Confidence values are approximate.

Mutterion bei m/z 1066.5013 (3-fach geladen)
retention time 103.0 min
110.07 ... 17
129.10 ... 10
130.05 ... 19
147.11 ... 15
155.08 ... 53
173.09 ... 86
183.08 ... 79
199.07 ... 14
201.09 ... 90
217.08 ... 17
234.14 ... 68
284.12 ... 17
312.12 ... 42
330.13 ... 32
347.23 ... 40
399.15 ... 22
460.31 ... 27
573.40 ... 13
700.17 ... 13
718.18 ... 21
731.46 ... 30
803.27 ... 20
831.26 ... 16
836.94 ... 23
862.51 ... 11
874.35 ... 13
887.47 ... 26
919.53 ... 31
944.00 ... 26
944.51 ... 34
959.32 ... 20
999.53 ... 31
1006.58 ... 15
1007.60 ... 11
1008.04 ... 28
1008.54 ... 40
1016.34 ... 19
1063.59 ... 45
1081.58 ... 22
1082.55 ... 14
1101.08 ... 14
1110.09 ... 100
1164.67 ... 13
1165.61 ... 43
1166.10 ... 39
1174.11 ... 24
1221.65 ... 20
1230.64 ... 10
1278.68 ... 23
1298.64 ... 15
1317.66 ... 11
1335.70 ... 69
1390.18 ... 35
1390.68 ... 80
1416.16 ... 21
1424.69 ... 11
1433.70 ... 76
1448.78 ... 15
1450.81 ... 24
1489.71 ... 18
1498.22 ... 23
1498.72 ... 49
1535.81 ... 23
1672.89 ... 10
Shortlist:
  GPIVTNEYHC[+45.9877]LGC[+45.9877]MHPISVDSPELGPVLK (confidence 0.60)
Precursor neutral mass: 3196.482 Da
Fragment ions: 110.07 immonium H, 129.10 y1-H2O, 147.11 y1, 155.08 b2, 874.35 b15²⁺, 1416.16 y25²⁺, 1450.81 y14

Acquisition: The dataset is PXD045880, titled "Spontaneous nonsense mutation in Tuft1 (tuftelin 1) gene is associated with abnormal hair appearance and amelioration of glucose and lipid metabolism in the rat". Sample organism: Rattus norvegicus. Sample conditions: strain: BXH6 recombinant inbred; material: liver; genotype: Tuft1 nonsense mutant. Protein cleavage by trypsin. Recorded with HCD fragmentation (instrument: Orbitrap Exploris 480).